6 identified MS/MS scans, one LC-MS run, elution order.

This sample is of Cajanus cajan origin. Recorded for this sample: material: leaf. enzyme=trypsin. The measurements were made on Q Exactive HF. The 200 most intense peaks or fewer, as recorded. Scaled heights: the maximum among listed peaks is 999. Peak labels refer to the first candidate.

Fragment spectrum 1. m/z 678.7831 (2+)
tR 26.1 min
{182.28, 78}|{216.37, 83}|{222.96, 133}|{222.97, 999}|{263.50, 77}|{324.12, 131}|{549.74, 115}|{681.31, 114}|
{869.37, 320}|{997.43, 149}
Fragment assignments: 681.31 y5+, 869.37 y7+ +GM, 997.43 y9+ +GA, 549.74 y10++ +T
Proposed sequence: EETGAGMMDC[+57.0215]KK 90%
Precursor error: -0.2 ppm; Bonds covered: 4 of 11; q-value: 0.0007; Observed mass: 1355.552 Da

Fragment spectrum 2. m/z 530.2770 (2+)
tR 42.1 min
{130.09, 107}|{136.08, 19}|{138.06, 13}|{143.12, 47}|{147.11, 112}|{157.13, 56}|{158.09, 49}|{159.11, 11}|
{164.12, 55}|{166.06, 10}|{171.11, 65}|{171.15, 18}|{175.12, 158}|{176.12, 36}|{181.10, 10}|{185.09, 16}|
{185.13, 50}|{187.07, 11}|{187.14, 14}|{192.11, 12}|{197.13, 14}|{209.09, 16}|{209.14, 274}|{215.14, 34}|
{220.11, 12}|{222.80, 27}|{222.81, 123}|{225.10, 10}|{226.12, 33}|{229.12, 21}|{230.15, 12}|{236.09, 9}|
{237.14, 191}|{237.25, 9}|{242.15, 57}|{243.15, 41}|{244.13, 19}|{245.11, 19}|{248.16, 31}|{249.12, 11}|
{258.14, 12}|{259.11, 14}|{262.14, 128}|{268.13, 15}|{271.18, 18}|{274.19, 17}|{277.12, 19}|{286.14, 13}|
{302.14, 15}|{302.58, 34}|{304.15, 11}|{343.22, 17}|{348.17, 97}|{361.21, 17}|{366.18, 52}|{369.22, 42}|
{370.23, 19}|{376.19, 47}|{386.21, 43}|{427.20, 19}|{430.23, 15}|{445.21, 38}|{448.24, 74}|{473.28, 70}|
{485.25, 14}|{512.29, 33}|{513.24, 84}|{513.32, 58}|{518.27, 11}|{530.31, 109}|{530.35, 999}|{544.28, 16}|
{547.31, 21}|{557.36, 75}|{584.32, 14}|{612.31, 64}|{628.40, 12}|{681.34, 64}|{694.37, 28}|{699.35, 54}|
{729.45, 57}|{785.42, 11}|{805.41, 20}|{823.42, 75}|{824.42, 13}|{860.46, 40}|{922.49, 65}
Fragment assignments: 147.11 y1+ +K, 262.14 y2+ +D, 361.21 y3+ +V, 448.24 y4+ +S, 547.31 y5+ +V, 694.37 y6+ +F, 823.42 y7+ +E, 922.49 y8+ +V, 237.14 b2+ +HV, 366.18 b3+ +E, 513.24 b4+ +F, 612.31 b5+ +V, 699.35 b6+ +S, 130.09 y1-NH3+, 244.13 y2-H2O+, 245.11 y2-NH3+, 430.23 y4-H2O+, 805.41 y7-H2O+, 348.17 b3-H2O+, 681.34 b6-H2O+, 209.14 a2+, 485.25 a4+, 584.32 a5+, 229.12 internal VE, 249.12 internal EF-CO, 259.11 internal EF-H2O, 277.12 internal EF, 302.14 internal SVD, 376.19 internal VEF, 824.42 y7+ M+1
Proposed sequence: HVEFVSVDK 99%
Precursor error: -0.2 ppm; Bonds covered: 8 of 8; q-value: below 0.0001; Observed mass: 1058.539 Da

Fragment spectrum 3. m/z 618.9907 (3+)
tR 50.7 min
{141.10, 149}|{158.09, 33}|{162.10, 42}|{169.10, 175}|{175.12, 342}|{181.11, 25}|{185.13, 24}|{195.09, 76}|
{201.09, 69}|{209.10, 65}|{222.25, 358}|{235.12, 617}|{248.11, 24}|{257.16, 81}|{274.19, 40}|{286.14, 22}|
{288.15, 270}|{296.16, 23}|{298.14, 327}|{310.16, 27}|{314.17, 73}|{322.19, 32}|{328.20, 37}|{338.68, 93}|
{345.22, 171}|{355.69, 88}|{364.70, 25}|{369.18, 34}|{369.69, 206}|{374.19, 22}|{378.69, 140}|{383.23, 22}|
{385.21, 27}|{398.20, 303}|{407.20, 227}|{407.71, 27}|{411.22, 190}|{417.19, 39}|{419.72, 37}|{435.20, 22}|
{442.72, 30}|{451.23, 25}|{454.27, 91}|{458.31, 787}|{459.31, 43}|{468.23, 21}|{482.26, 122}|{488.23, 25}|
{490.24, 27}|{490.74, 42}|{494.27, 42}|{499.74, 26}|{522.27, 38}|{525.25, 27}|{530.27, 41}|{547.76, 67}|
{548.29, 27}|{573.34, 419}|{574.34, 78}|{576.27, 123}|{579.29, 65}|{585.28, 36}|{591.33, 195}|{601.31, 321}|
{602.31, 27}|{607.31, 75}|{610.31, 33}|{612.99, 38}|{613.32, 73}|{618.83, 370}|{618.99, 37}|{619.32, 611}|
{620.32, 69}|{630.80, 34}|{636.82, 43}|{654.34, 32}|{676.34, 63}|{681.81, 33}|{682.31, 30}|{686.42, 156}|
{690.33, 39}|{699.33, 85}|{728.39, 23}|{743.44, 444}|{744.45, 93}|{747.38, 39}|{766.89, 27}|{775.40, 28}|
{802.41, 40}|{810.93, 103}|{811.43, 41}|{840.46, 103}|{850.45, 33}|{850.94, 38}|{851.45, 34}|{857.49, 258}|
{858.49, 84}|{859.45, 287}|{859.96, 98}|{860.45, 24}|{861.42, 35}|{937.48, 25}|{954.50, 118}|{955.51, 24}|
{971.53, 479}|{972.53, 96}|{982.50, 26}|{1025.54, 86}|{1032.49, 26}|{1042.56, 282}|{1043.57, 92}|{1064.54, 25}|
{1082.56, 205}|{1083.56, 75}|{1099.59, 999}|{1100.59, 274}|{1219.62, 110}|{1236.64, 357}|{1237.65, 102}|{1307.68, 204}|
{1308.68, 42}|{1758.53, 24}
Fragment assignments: 175.12 y1+ +R, 274.19 y2+ +V, 345.22 y3+ +A, 458.31 y4+ +I, 573.34 y5+ +D, 686.42 y6+ +L, 743.44 y7+ +G, 857.49 y8+ +N, 971.53 y9+ +N, 1042.56 y10+ +A, 1099.59 y11+ +G, 1236.64 y12+ +H, 1307.68 y13+ +A, 654.34 y13++, 775.40 y15++ +EL, 810.93 y16++ +A, 859.45 y17++ +P, 235.12 b2+ +HP, 435.20 b4+ +AE, 548.29 b5+ +L, 310.16 b6++ +A, 378.69 b7++ +H, 407.20 b8++ +G, 442.72 b9++ +A, 499.74 b10++ +N, 585.28 b12++ +NG, 699.33 b14++ +LD, 158.09 y1-NH3+, 257.16 y2-NH3+, 328.20 y3-NH3+, 840.46 y8-NH3+, 954.50 y9-NH3+, 1025.54 y10-NH3+, 1082.56 y11-NH3+, 1219.62 y12-NH3+, 610.31 y12-NH3++, 766.89 y15-NH3++, 802.41 y16-NH3++, 850.45 y17-H2O++, 288.15 b3-H2O+, 417.19 b4-H2O+, 530.27 b5-H2O+, 601.31 b6-H2O+, 369.69 b7-H2O++, 398.20 b8-H2O++, 490.74 b10-H2O++, 547.76 b11-H2O++, 576.27 b12-H2O++, 690.33 b14-H2O++, 612.99 prec-H2O+++, 613.32 prec-NH3+++, 618.99 prec+++, 141.10 internal PA-CO, 169.10 internal PA, 181.11 internal AH-CO, 185.13 internal LA, 195.09 internal HG, 201.09 internal AE, 209.10 internal AH, 286.14 internal GLD, 298.14 internal PAE, 314.17 internal AEL, 322.19 internal LAH, 385.21 internal AELA, 411.22 internal PAEL, 451.23 internal ELAH, 482.26 internal PAELA, 619.32 internal PAELAH, 407.71 b8++ M+1, 459.31 y4+ M+1, 574.34 y5+ M+1, 602.31 b6-H2O+ M+1, 620.32 internal PAELAH M+1, 744.45 y7+ M+1, 811.43 y16++ M+1, 850.94 y17-H2O++ M+1, 851.45 y17-H2O++ M+2, 858.49 y8+ M+1, 859.96 y17++ M+1, 860.45 y17++ M+2, 955.51 y9-NH3+ M+1, 972.53 y9+ M+1, 1043.57 y10+ M+1, 1083.56 y11-NH3+ M+1, 1100.59 y11+ M+1, 1237.65 y12+ M+1, 1308.68 y13+ M+1
Proposed sequence: HPAELAHGANNGLDIAVR 99%
Precursor error: +0.3 ppm; Bonds covered: 17 of 17; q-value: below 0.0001; Observed mass: 1853.950 Da

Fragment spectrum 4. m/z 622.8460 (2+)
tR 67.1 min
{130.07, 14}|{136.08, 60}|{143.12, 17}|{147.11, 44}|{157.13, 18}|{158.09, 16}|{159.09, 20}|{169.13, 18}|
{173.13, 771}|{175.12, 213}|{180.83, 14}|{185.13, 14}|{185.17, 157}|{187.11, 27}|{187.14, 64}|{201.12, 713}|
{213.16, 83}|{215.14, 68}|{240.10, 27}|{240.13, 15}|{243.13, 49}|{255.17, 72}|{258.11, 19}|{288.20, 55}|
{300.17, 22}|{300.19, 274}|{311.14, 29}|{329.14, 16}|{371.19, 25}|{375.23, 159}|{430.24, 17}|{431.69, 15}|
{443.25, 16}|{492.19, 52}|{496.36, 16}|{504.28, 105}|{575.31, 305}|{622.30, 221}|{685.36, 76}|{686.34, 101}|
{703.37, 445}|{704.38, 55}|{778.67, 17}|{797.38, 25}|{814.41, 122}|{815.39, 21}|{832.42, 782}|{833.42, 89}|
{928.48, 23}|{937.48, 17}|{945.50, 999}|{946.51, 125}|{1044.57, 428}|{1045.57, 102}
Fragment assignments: 175.12 y1+ +R, 288.20 y2+ +L, 375.23 y3+ +S, 504.28 y4+ +E, 575.31 y5+ +A, 703.37 y6+ +Q, 832.42 y7+ +E, 945.50 y8+ +L, 1044.57 y9+ +V, 201.12 b2+ +SL, 300.19 b3+ +V, 158.09 y1-NH3+, 685.36 y6-H2O+, 686.34 y6-NH3+, 814.41 y7-H2O+, 815.39 y7-NH3+, 928.48 y8-NH3+, 173.13 a2+, 185.17 internal LV-CO, 213.16 internal LV, 215.14 internal LE-CO, 240.10 internal EQ-H2O, 243.13 internal LE, 258.11 internal EQ, 311.14 internal EQA-H2O, 329.14 internal EQA, 371.19 internal LEQ, 704.38 y6+ M+1, 833.42 y7+ M+1, 946.51 y8+ M+1, 1045.57 y9+ M+1
Proposed sequence: SLVLEQAESLR 99%
Precursor error: +0.2 ppm; Bonds covered: 9 of 10; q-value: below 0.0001; Observed mass: 1243.677 Da

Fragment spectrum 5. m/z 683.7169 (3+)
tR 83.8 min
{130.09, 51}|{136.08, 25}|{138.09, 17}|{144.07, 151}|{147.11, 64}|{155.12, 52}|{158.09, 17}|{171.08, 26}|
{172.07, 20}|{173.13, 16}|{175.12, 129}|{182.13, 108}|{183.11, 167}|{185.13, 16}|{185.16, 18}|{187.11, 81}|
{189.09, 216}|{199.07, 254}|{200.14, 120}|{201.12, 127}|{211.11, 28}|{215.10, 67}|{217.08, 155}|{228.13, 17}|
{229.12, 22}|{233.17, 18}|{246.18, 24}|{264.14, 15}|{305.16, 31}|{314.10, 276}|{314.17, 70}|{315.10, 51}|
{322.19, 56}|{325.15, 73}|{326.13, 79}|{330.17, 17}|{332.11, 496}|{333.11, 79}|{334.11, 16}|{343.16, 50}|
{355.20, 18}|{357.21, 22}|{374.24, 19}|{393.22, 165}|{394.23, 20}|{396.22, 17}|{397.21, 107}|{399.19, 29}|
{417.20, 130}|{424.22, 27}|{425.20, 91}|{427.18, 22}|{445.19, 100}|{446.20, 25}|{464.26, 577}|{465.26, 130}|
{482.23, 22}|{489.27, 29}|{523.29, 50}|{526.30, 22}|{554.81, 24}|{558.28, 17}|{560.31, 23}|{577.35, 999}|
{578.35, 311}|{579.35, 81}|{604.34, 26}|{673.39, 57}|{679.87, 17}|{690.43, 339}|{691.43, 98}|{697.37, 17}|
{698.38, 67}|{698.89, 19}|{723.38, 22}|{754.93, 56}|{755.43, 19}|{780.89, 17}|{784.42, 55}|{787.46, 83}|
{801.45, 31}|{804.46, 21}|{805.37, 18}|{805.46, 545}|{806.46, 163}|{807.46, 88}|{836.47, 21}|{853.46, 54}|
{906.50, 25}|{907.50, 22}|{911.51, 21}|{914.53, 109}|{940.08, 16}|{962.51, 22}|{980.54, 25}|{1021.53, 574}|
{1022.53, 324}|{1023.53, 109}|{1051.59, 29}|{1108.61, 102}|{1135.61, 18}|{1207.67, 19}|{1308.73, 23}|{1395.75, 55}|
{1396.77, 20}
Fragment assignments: 147.11 y1+ +K, 246.18 y2+ +V, 374.24 y3+ +Q, 489.27 y4+ +D, 560.31 y5+ +A, 673.39 y6+ +L, 801.45 y7+ +Q, 914.53 y8+ +L, 1051.59 y9+ +H, 526.30 y9++, 1108.61 y10+ +G, 554.81 y10++, 1207.67 y11+ +V, 604.34 y11++, 1308.73 y12+ +T, 1395.75 y13+ +S, 698.38 y13++, 754.93 y14++ +I, 804.46 y15++ +V, 911.51 y17++ +DV, 228.13 b2+ +QV, 343.16 b3+ +D, 1135.61 b11+, 130.09 y1-NH3+, 357.21 y3-NH3+, 784.42 y7-NH3+, 211.11 b2-NH3+, 325.15 b3-H2O+, 326.13 b3-NH3+, 424.22 b4-H2O+, 425.20 b4-NH3+, 523.29 b5-H2O+, 980.54 b10-H2O+, 679.87 b13-H2O++, 200.14 a2+, 698.89 y13++ M+1, 755.43 y14++ M+1, 1396.77 y13+ M+1
Proposed sequence: QVDVVISTVGHLQLADQVK 99%
Precursor error: +1.1 ppm; Bonds covered: 17 of 18; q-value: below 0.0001; Observed mass: 2048.129 Da

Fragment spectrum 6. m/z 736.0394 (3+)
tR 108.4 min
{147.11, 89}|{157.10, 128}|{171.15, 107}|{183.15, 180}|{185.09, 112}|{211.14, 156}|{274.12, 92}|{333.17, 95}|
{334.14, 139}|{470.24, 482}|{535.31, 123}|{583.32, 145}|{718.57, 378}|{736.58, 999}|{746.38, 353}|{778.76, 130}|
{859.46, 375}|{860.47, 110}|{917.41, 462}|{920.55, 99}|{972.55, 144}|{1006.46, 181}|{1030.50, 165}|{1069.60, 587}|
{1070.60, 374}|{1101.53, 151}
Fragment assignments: 147.11 y1+ +K, 333.17 y3+ +GE, 470.24 y4+ +H, 583.32 y5+ +I, 746.38 y6+ +Y, 859.46 y7+ +L, 972.55 y8+ +L, 1069.60 y9+ +P, 535.31 y9++, 185.09 b2+ +SP, 1006.46 b10+, 1030.50 b19++, 157.10 a2+, 183.15 internal PL-CO, 211.14 internal PL, 334.14 internal AFD, 860.47 y7+ M+1, 1070.60 y9+ M+1
Proposed sequence: SPVGNFAAFDMPLLYIHGEK 99%
Precursor error: +1.6 ppm; Bonds covered: 10 of 19; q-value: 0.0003; Observed mass: 2205.096 Da